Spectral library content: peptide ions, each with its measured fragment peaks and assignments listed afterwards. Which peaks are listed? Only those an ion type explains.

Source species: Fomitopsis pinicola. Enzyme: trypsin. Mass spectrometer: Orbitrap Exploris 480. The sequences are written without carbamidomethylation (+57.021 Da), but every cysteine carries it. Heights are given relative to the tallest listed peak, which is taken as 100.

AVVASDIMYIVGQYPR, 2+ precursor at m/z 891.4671
* peak 171.113 / 100 = b2
* peak 175.119 / 65 = y1
* peak 270.180 / 52 = b3
* peak 274.103 / 47 = internal ASD
* peak 620.316 / 86 = y5
* peak 719.380 / 42 = y6
* peak 832.454 / 42 = y7
* peak 995.538 / 72 = y8
* peak 1126.573 / 95 = y9
* peak 1441.711 / 82 = y12
* peak 1512.737 / 50 = y13
Confidence: 98%